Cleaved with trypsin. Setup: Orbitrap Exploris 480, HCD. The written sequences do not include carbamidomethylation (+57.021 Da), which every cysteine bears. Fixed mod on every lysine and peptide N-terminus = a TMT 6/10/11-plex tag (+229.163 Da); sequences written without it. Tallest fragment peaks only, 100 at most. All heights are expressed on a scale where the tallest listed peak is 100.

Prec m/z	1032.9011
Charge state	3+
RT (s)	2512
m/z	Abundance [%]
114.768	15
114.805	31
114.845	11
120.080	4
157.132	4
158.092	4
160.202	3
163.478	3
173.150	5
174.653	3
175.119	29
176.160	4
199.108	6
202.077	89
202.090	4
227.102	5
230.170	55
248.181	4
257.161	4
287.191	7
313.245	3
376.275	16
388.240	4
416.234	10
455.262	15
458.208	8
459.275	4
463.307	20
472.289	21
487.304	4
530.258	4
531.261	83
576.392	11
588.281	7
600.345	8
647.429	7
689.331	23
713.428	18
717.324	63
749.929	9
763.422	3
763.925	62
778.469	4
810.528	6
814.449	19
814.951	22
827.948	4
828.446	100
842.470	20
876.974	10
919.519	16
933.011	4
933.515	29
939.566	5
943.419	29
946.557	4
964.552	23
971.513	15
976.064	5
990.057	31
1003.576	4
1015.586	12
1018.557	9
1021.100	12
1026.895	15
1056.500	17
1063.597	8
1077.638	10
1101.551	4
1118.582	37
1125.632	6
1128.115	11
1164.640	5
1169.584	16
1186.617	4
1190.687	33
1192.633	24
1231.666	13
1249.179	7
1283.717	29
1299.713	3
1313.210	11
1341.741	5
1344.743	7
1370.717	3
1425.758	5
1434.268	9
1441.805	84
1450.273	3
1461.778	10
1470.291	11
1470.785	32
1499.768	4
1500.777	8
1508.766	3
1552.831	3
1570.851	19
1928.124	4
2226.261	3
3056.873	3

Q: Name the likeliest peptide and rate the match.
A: GEN[Deamidated]GEPELIKEPLIFEEIQPTVR
How sure: secure, 99%

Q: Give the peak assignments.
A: b11++ at 828.45, y12 at 1441.81, b3 at 531.26, b5 at 717.32, b10++ at 763.93, cleaved tag at 230.17, y9 at 1118.58, y18++ at 1190.69, b14++ at 990.06, b13++ at 933.52, b7 at 943.42, y1 at 175.12, y20++ at 1283.72, b17++ at 1192.63, y14++ at 964.55, a5 at 689.33, y4 at 472.29, y7 at 842.47, y13 at 1570.85, y6 at 713.43, b8 at 1056.50, b9 at 1169.58, y4-NH3 at 455.26, precursor-H2O+++ at 1026.90, y8 at 971.51, y10 at 1231.67, y15++ at 1021.10, b19++ at 1313.21, b16++ at 1128.12, b2 at 416.23, y16++ at 1077.64, b12++ at 876.97, b22++ at 1461.78, y5 at 600.35, b15++ at 1063.60, b4 at 588.28, y11 at 1344.74, b1 at 287.19, b18++ at 1249.18, internal PT at 199.11, internal PELIK at 810.53, internal PELIKE at 939.57, internal EP at 227.10, y2-NH3 at 257.16, a2 at 388.24, y9-NH3 at 1101.55, y1-NH3 at 158.09, imm F at 120.08, internal KE at 487.30, y13-H2O at 1552.83

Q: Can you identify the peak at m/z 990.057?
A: You are looking at b14++ at m/z 990.057, which corresponds to the first 14 residues (GENGEPELIKEPLI), charge 2+.

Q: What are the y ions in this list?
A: y1, y4, y5, y6, y7, y8, y9, y10, y11, y12, y13, y14, y15, y16, y18 and y20.